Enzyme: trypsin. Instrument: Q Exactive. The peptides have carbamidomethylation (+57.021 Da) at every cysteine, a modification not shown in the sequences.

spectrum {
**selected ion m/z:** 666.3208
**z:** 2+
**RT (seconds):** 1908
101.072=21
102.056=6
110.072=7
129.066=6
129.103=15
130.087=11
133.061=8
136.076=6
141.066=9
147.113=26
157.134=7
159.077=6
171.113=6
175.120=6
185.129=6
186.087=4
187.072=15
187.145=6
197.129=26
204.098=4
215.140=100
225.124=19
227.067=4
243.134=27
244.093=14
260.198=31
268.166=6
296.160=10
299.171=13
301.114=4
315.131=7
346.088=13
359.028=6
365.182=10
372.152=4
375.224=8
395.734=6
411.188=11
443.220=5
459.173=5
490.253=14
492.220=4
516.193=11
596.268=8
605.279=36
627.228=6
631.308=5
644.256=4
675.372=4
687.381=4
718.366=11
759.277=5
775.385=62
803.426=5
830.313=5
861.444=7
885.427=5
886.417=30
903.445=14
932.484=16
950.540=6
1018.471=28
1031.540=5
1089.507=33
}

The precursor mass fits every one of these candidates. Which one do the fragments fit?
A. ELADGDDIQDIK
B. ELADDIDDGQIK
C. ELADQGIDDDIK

Answer: C, ELADQGIDDDIK.

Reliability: confident, 99%
Ions assigned:
| m/z | ion |
|---|---|
| 101.072 | Q immonium |
| 102.056 | a1 |
| 129.103 | y1-H2O |
| 130.087 | y1-NH3 |
| 147.113 | y1 |
| 157.134 | internal-LA-CO |
| 159.077 | internal-AD-CO |
| 171.113 | internal-GI |
| 185.129 | internal-LA |
| 186.087 | internal-QG |
| 187.072 | internal-AD |
| 215.140 | a2 |
| 225.124 | b2-H2O |
| 243.134 | b2 |
| 244.093 | internal-DQ |
| 260.198 | y2 |
| 296.160 | b3-H2O |
| 299.171 | internal-QGI |
| 301.114 | internal-DQG |
| 315.131 | internal-ADQ |
| 346.088 | internal-DDD |
| 372.152 | internal-ADQG |
| 375.224 | y3 |
| 411.188 | b4-H2O |
| 443.220 | y8-H2O(2+) |
| 459.173 | internal-IDDD |
| 490.253 | y4 |
| 596.268 | b6-H2O |
| 605.279 | y5 |
| 718.366 | y6 |
| 775.385 | y7 |
| 885.427 | y8-H2O |
| 886.417 | y8-NH3 |
| 903.445 | y8 |
| 1018.471 | y9 |
| 1089.507 | y10 |